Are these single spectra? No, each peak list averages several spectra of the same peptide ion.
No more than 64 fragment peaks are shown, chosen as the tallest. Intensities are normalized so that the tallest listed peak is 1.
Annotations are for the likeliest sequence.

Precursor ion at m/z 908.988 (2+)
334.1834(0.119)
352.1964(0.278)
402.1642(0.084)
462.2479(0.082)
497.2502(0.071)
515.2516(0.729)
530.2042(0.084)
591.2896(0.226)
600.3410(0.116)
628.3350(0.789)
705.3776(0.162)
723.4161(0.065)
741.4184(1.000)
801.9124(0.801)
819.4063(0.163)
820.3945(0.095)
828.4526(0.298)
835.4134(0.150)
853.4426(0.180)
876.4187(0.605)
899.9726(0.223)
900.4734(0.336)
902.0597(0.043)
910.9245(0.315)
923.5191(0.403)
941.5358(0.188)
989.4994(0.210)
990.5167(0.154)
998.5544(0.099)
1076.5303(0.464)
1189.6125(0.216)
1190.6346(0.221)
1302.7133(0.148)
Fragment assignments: y4 = 462.2479, y5 = 591.2896, y7 = 819.4063, y8 = 876.4187, y9 = 989.4994, y10 = 1076.5303, y11 = 1189.6125, y12 = 1302.7133, y14^2+ = 801.9124, b3 = 352.1964, b4 = 515.2516, b5 = 628.3350, b6 = 741.4184, b7 = 828.4526, b8 = 941.5358, b9 = 998.5544, b3-H2O = 334.1834, b4-H2O = 497.2502, b6-H2O = 723.4161, b8-H2O = 923.5191, a5 = 600.3410, precursor-H2O^2+ = 899.9726, precursor-NH3^2+ = 900.4734, y9 M+1 = 990.5167, y11 M+1 = 1190.6346
Ranked matches:
* LTHYLLSIGDLEDLSK (99%)
Modified residues: none; Calculated mass: 1815.9618 Da; Matched intensity: 88%; Order not shown by the fragments: L1-T2, D10-L11, D13-K16

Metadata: The sample was taken from Zea mays. Dissociation method: CID.